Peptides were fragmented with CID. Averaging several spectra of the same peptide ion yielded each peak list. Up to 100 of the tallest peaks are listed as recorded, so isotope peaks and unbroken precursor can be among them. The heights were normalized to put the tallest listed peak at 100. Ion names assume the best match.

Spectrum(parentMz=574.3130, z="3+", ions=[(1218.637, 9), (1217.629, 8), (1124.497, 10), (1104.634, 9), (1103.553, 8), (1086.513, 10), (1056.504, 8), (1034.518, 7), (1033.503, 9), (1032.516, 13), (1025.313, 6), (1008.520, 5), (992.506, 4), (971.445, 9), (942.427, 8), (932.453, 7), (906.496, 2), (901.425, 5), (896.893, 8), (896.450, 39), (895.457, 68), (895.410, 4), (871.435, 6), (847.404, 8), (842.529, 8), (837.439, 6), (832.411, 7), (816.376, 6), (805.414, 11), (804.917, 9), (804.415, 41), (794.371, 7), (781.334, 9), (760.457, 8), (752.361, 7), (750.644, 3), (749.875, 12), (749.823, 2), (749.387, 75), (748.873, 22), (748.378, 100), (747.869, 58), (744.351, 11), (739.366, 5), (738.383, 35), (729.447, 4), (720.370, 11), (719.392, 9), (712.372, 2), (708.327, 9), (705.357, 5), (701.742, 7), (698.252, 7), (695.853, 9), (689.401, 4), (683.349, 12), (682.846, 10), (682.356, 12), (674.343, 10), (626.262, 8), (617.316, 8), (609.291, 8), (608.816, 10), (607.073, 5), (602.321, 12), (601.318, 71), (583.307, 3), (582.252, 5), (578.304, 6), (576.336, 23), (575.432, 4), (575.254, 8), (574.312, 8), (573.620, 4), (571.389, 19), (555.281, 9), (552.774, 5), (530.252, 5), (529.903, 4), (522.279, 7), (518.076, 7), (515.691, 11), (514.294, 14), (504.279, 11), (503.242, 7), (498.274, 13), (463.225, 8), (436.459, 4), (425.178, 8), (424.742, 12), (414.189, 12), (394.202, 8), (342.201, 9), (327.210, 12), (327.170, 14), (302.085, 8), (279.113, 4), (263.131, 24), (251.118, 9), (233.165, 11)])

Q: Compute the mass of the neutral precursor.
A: That works out to 1719.917 Da: (m/z − 1.00728) × 3.

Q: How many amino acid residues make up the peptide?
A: Residues: 14.

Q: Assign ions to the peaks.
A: 748.378 y6 | 749.387 y6+i | 601.318 y5 | 895.457 y7 | 747.869 y12(2+) | 804.415 y13(2+) | 896.450 y7+i | 1032.516 y8 | 602.321 y5+i | 682.356 y11(2+) | 683.349 y11(2+)+2i | 805.414 y13(2+)+2i | 504.279 y4 | 682.846 y11(2+)+i | 608.816 y10(2+) | 1086.513 y9-17 | 804.917 y13(2+)+i | 251.118 MF-28 internal | 1218.637 b10+i | 1033.503 y8+i | 1217.629 b10 | 574.312 precursor(3+) | 1103.553 y9 | 463.225 MFLA internal | 503.242 AHFF internal | 1034.518 y8+2i | 739.366 y12-17(2+) | 689.401 b6 | 279.113 MF internal | 583.307 y5-18

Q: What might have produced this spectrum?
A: IIMFLAHFFPLSER - high

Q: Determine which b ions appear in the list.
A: b6 and b10.

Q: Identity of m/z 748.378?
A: The ion at m/z 748.378 is y6, corresponding to the last 6 residues (FPLSER), charge 1+.

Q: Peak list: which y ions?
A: y4, y5, y6, y7, y8, y9, y10, y11, y12 and y13.

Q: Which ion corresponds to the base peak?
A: You are looking at y6 at m/z 748.378, which corresponds to the last 6 residues (FPLSER), charge 1+.